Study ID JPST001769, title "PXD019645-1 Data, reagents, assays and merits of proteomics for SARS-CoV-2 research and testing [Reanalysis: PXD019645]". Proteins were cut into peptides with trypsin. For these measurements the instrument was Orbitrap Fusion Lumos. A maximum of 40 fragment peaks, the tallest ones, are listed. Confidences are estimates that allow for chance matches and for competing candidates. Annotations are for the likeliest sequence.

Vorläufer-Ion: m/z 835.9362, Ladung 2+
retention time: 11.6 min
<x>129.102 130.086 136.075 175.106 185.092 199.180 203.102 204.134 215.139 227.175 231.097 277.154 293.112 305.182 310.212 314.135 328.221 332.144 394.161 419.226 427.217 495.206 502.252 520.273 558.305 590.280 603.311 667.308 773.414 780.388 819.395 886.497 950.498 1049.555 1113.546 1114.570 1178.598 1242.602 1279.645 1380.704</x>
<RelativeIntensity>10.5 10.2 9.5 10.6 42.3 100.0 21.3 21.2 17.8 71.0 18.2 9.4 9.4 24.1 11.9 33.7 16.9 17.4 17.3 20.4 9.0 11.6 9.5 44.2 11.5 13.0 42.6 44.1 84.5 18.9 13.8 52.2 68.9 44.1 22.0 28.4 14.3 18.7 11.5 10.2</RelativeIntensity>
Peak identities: {"y_2": 204.134, "y_3": 305.182, "y_4": 419.226, "y_5": 520.273, "y_6": 667.308, "y_7": 780.388, "y_9": 950.498, "y_11": 1242.602, "b_2": 227.175, "b_3": 328.221, "y_1-H2O": 129.102, "y_1-NH3": 130.086, "y_6-CH4SO": 603.311, "y_8-CH4SO": 773.414, "y_8-H2O": 819.395, "y_9-CH4SO": 886.497, "y_10-CH4SO": 1049.555, "y_11-CH4SO": 1178.598, "y_12-CH4SO": 1279.645, "y_13-CH4SO": 1380.704, "b_3-H2O": 310.212, "a_2": 199.180, "internal TT-CO": 175.106, "internal TT-H2O": 185.092, "internal TT": 203.102, "internal LT": 215.139, "internal TE": 231.097, "internal YL": 277.154, "internal EY": 293.112, "internal TTE-H2O": 314.135, "internal TTE": 332.144, "internal TEY": 394.161, "internal TTEY": 495.206, "immonium Y": 136.075}
Proposed sequence: LLTTEYLGIM[Oxidation]TNTGK 99%
Mods: oxidation on M10
Formula: C73H123N17O25S
Calculated mass: 1669.8597 Da
Precursor error: -1.1 ppm
Matched intensity: 91%
Bond coverage: 10 of 14
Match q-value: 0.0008